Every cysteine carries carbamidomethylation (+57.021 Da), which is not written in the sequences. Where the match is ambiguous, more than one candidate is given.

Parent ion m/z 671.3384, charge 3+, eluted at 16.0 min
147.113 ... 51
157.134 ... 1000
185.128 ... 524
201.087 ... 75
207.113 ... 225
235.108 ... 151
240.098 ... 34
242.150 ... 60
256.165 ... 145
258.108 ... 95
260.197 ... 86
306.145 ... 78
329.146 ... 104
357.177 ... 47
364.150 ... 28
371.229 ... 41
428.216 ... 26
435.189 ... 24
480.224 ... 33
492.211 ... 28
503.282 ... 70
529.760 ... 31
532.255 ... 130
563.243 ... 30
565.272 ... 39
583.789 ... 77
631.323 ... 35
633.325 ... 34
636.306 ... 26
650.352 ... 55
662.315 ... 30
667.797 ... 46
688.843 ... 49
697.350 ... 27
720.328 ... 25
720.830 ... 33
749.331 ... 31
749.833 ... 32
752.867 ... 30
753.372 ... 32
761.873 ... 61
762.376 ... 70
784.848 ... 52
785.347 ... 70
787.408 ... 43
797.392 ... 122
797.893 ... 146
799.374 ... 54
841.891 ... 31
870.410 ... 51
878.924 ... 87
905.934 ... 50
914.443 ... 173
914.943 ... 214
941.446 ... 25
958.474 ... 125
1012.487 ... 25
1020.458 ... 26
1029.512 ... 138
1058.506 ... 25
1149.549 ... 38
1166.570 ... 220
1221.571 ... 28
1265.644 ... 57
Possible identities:
1) AIAYAEQVHAGNHFNELK (99%)
Molecular formula: C90H134N26O27
Theoretical neutral mass: 2010.9912 Da
Precursor mass error: +1.1 ppm
Explained intensity: 85%
Bonds covered: 14 of 17
Source protein: Rubrerythrin (Cthe_1771, A3DGB3)
Residues: 47-64
Organism: Acetivibrio thermocellus
Residues whose order the peaks leave open: A1-I2, G11-N12, N15-E16
Marked peaks:
- y1, 147.11
- a2, 157.13
- b2, 185.13
- internal-AE, 201.09
- internal-AY-CO, 207.11
- internal-AY, 235.11
- internal-EQ-H2O, 240.10
- b3, 256.17
- internal-EQ, 258.11
- y2, 260.20
- internal-AYA, 306.15
- internal-AEQ, 329.15
- internal-EQV, 357.18
- internal-YAE, 364.15
- y3-H2O, 371.23
- internal-AEQV, 428.22
- internal-AYAE, 435.19
- internal-YAEQ, 492.21
- y4, 503.28
- y10++, 583.79
- y11++, 633.33
- y5, 650.35
- y12-NH3++, 688.84
- y12++, 697.35
- y13-H2O++, 752.87
- y13-H2O++ M+1, 753.37
- y13++, 761.87
- y13++ M+1, 762.38
- y6, 787.41
- y14++, 797.39
- y14++ M+1, 797.89
- y15-NH3++, 870.41
- y15++, 878.92
- y16-NH3++, 905.93
- y16++, 914.44
- y16++ M+1, 914.94
- y8-NH3, 941.45
- y8, 958.47
- y9-NH3, 1012.49
- y9, 1029.51
- y10-NH3, 1149.55
- y10, 1166.57
- y11, 1265.64

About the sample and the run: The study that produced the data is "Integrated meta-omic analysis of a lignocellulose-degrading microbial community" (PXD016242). Experimental condition: organism: SEM1b microbial consortium (Ruminiclostridium thermocellum, Coprothermobacter proteolyticus, Methanothermobacter thermautotrophicus and others); material: cells from culture; medium: spruce cellulose medium; time: 13 h. The proteins underwent trypsin digestion. Instrument = Q Exactive; fragmentation = HCD.